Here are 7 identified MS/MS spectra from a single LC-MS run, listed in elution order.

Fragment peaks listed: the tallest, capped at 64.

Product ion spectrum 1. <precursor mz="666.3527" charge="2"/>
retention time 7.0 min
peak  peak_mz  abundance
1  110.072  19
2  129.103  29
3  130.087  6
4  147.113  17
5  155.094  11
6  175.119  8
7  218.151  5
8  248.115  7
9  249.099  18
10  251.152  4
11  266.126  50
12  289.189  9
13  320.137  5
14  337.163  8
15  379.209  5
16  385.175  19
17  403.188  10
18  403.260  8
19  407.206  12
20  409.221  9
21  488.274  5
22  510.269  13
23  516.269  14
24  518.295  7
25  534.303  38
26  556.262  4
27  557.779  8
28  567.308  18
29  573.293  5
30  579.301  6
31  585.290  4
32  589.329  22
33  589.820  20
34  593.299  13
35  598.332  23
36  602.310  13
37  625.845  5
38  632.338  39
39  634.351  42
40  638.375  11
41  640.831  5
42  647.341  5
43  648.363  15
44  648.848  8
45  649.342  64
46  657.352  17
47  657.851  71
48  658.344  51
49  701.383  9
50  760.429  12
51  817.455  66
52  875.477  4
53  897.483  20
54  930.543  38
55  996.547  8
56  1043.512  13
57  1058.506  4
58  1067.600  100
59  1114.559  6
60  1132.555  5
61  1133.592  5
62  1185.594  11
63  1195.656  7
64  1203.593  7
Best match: KAGAERVSEDAAK
ID confidence: 0.90
Elemental formula: C54H94N18O21; Explained intensity: 15%; From protein: Archaeal histone A (HMmA, Q6M085); Taxon: Methanococcus maripaludis; Precursor neutral mass: 1330.691 Da
What each peak is: 129.103 -> y(1)-H2O+ | 130.087 -> y(1)-NH3+ | 147.113 -> y(1)+ | 218.151 -> y(2)+ | 289.189 -> y(3)+ | 557.779 -> b(11)++ | 593.299 -> b(12)++ | 602.310 -> y(12)++ | 657.352 -> precursor-H2O++ | 1043.512 -> b(10)+ | 1058.506 -> y(10)-NH3+ | 1114.559 -> b(11)+ | 1132.555 -> y(11)+ | 1185.594 -> b(12)+ | 1203.593 -> y(12)+

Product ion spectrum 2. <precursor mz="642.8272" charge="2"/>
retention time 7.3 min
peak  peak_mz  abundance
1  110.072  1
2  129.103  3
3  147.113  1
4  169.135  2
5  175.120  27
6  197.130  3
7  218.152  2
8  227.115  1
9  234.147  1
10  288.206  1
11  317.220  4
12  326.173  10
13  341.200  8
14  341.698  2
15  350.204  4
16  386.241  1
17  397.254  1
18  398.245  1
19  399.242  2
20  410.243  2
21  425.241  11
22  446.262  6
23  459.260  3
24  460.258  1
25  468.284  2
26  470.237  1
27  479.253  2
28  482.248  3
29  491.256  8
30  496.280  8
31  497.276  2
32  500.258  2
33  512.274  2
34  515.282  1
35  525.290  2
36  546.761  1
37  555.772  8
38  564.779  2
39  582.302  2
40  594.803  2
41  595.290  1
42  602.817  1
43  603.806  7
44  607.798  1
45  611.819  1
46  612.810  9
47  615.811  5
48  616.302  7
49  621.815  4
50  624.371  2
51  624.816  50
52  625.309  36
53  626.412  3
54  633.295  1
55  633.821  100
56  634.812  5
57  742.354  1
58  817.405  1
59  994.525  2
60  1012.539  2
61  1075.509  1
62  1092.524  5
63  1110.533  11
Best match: GLDNADRRPDR
ID confidence: 0.85
Elemental formula: C50H85N21O19; Explained intensity: 44%; From protein: Lipoprotein, putative (DVU_1842, Q72AZ8); Taxon: Nitratidesulfovibrio vulgaris; Precursor neutral mass: 1283.640 Da
What each peak is: 175.120 -> y(1)+ | 341.200 -> y(5)-H2O++ | 350.204 -> y(5)++ | 491.256 -> y(8)-H2O++ | 500.258 -> y(8)++ | 525.290 -> y(4)-H2O+ | 546.761 -> b(10)-H2O++ | 555.772 -> b(10)++ | 633.821 -> precursor-H2O++ | 742.354 -> b(7)+ | 1092.524 -> b(10)-H2O+ | 1110.533 -> b(10)+

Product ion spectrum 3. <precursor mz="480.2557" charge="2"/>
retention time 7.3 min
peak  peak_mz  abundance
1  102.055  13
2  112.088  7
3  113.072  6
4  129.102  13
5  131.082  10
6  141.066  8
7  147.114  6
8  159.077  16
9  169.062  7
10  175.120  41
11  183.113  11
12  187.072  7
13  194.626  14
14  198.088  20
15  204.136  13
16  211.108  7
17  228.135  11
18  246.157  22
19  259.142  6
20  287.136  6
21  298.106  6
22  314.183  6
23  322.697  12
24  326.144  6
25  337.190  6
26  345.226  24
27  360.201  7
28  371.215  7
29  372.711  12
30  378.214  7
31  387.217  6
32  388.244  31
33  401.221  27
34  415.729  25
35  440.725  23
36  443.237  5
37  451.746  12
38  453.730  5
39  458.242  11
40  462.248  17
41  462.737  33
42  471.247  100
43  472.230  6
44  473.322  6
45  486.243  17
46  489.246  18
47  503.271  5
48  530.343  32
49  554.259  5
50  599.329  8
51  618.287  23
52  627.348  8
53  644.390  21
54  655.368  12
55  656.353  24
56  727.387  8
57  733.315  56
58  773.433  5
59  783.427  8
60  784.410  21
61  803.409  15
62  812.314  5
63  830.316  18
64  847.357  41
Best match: GTGAGLDGRR
ID confidence: 0.99
Elemental formula: C37H66N16O14; Explained intensity: 43%; From protein: YcaO domain-containing protein (DVU_1223, Q72CR0); Taxon: Nitratidesulfovibrio vulgaris; Precursor neutral mass: 958.497 Da
What each peak is: 112.088 -> imm. R-NH3 | 131.082 -> a(2)+ | 141.066 -> b(2)-H2O+ | 159.077 -> b(2)+ | 175.120 -> y(1)+ | 198.088 -> b(3)-H2O+ | 259.142 -> a(4)+ | 287.136 -> b(4)+ | 326.144 -> b(5)-H2O+ | 337.190 -> y(6)++ | 371.215 -> y(3)-NH3+ | 372.711 -> y(7)++ | 388.244 -> y(3)+ | 401.221 -> y(8)++ | 443.237 -> y(9)-NH3++ | 451.746 -> y(9)++ | 471.247 -> precursor-H2O++ | 486.243 -> y(4)-NH3+ | 503.271 -> y(4)+ | 554.259 -> b(7)-H2O+ | 599.329 -> y(5)-NH3+ | 655.368 -> y(6)-H2O+ | 656.353 -> y(6)-NH3+ | 727.387 -> y(7)-NH3+ | 783.427 -> y(8)-H2O+ | 784.410 -> y(8)-NH3+
Looks chimeric with: LNDEENAR, charge 2, m/z 480.73; its peaks: 228.135 -> b(2)+ | 246.157 -> y(2)+ | 360.201 -> y(3)+ | 489.246 -> y(4)+ | 618.287 -> y(5)+ | 733.315 -> y(6)+ | 847.357 -> y(7)+

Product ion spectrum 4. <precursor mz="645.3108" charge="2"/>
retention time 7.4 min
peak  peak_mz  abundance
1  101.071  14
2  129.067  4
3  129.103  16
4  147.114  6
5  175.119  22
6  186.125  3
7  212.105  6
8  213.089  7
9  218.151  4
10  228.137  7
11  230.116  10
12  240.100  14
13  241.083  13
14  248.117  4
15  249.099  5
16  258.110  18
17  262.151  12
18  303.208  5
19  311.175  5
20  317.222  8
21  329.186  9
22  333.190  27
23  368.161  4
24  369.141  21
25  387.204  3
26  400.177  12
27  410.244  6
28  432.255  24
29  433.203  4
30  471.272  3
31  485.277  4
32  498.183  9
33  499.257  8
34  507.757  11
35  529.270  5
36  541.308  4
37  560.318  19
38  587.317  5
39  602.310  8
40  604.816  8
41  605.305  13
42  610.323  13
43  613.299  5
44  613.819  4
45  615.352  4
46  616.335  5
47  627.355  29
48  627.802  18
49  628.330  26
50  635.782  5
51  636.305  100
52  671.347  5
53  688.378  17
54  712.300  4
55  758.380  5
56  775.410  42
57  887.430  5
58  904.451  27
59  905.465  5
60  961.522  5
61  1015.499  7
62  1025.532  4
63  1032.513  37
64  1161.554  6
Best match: QEQESQQVASR
ID confidence: 0.99
Elemental formula: C50H84N18O22; Explained intensity: 62%; From protein: FlxA-like protein (DVU_2135, Q72A62); Taxon: Nitratidesulfovibrio vulgaris; Precursor neutral mass: 1288.607 Da
What each peak is: 101.071 -> a(1)+ | 175.119 -> y(1)+ | 228.137 -> int(QV) | 230.116 -> a(2)+ | 240.100 -> b(2)-H2O+ | 241.083 -> b(2)-NH3+ | 258.110 -> b(2)+ | 262.151 -> y(2)+ | 333.190 -> y(3)+ | 368.161 -> b(3)-H2O+ | 369.141 -> b(3)-NH3+ | 432.255 -> y(4)+ | 498.183 -> b(4)-NH3+ | 507.757 -> y(9)-H2O++ | 560.318 -> y(5)+ | 636.305 -> precursor-H2O++ | 671.347 -> y(6)-NH3+ | 688.378 -> y(6)+ | 712.300 -> b(6)-H2O+ | 758.380 -> y(7)-NH3+ | 775.410 -> y(7)+ | 887.430 -> y(8)-NH3+ | 904.451 -> y(8)+ | 1032.513 -> y(9)+ | 1161.554 -> y(10)+

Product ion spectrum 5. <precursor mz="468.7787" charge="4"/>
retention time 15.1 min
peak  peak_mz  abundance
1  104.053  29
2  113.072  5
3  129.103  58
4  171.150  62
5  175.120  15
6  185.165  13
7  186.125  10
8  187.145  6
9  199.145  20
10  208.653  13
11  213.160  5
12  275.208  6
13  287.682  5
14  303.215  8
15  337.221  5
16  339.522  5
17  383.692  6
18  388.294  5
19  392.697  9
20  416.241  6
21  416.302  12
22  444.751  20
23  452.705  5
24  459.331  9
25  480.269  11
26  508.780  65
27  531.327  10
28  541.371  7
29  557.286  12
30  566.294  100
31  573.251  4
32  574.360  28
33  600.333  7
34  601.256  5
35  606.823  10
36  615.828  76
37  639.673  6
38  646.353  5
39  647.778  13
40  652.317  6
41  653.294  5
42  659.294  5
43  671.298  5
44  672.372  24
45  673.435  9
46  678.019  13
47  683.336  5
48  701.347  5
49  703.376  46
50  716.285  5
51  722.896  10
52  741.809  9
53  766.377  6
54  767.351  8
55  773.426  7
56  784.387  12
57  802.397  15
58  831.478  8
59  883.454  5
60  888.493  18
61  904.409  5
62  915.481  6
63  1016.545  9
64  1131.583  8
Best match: KVVTIKQDESAVDALKK
ID confidence: 0.90
Elemental formula: C82H146N22O27; Explained intensity: 17%; From protein: Conserved hypothetical archaeal protein with 2 CBS domains (MMP0407, Q6M064); Taxon: Methanococcus maripaludis; Precursor neutral mass: 1871.086 Da
What each peak is: 129.103 -> y(1)-H2O+ | 275.208 -> y(2)+ | 287.682 -> y(5)++ | 337.221 -> y(6)++ | 388.294 -> y(3)+ | 459.331 -> y(4)+ | 541.371 -> b(5)+ | 574.360 -> y(5)+ | 600.333 -> b(11)++ | 673.435 -> y(6)+ | 722.896 -> y(13)++ | 773.426 -> y(14)++ | 831.478 -> y(8)+

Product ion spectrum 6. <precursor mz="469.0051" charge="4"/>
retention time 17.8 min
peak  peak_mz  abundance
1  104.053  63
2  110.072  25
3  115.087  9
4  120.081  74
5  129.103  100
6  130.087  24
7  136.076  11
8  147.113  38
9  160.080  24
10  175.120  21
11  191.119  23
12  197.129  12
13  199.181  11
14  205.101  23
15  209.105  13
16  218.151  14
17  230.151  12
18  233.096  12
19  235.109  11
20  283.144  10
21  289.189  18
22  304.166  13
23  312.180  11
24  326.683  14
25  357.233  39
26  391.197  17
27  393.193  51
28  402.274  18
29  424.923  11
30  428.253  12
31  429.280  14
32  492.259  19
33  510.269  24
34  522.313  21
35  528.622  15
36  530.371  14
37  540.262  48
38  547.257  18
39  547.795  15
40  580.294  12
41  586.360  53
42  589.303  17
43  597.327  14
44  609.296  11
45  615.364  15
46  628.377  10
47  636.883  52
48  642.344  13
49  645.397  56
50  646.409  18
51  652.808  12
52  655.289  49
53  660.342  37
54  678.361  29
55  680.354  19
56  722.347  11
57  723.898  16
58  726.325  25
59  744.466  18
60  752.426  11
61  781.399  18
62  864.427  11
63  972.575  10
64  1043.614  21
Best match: AFAHGPVVNVEHGPWKK
ID confidence: 0.90
Elemental formula: C88H129N25O21; Explained intensity: 28%; From protein: Peptidase, M16 family (DVU_1430, Q72C54); Taxon: Nitratidesulfovibrio vulgaris; Precursor neutral mass: 1871.991 Da
What each peak is: 110.072 -> imm. H | 120.081 -> imm. F | 129.103 -> y(1)-H2O+ | 130.087 -> y(1)-NH3+ | 147.113 -> y(1)+ | 191.119 -> a(2)+ | 205.101 -> b(4)-H2O++ | 528.622 -> y(14)+++ | 547.795 -> y(9)++ | 597.327 -> y(10)++ | 615.364 -> y(5)+ | 680.354 -> b(7)+ | 723.898 -> y(13)++ | 752.426 -> y(6)+
Looks chimeric with: MTKADLVDKIAAK, charge 3, m/z 468.61; its peaks: 218.151 -> y(2)+ | 233.096 -> b(2)+ | 289.189 -> y(3)+ | 402.274 -> y(4)+ | 530.371 -> y(5)+ | 547.257 -> b(5)+ | 645.397 -> y(6)+ | 660.342 -> b(6)+ | 744.466 -> y(7)+ | 972.575 -> y(9)+ | 1043.614 -> y(10)+

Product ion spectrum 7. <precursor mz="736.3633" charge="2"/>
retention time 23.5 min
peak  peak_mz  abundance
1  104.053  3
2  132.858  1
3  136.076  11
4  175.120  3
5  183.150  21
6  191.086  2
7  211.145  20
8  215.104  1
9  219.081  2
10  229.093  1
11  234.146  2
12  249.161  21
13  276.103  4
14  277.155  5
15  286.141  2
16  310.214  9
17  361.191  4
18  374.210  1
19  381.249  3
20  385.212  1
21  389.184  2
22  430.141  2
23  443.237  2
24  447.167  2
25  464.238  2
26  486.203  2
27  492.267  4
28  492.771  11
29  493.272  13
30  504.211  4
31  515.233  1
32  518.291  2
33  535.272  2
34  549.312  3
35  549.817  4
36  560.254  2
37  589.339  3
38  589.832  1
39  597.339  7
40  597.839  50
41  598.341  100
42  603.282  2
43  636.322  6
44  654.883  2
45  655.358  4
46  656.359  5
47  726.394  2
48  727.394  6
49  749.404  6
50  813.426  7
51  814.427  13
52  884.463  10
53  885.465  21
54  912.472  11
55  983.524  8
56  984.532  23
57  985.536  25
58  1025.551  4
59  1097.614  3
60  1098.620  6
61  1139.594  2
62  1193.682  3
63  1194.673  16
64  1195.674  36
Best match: MSNNLYITATESK
ID confidence: 0.90
Elemental formula: C62H102N16O23S; Explained intensity: 11%; From protein: Phosphate acetyltransferase (pta, Q726S7); Taxon: Nitratidesulfovibrio vulgaris; Precursor neutral mass: 1470.712 Da
What each peak is: 104.053 -> imm. M | 136.076 -> imm. Y | 191.086 -> a(2)+ | 219.081 -> b(2)+ | 234.146 -> y(2)+ | 430.141 -> b(4)-NH3+ | 447.167 -> b(4)+ | 464.238 -> y(4)+ | 535.272 -> y(5)+ | 560.254 -> b(5)+ | 636.322 -> y(6)+ | 749.404 -> y(7)+ | 912.472 -> y(8)+ | 1025.551 -> y(9)+ | 1139.594 -> y(10)+
Looks chimeric with: YIPIVASAHETIR, charge 2, m/z 735.41; its peaks: 175.120 -> y(1)+ | 277.155 -> b(2)+ | 374.210 -> b(3)+ | 655.358 -> y(5)+ | 726.394 -> y(6)+ | 813.426 -> y(7)+ | 884.463 -> y(8)+ | 983.524 -> y(9)+

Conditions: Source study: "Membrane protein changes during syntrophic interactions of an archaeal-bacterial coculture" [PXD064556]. The study's record names Nitratidesulfovibrio vulgaris str. Hildenborough and Methanococcus maripaludis S2. Sample details: material: whole cells; medium: CCMA medium, anaerobic, 37 °C; time: stationary phase. The enzyme used for digestion was trypsin. Acquisition: HCD on Orbitrap Exploris 480.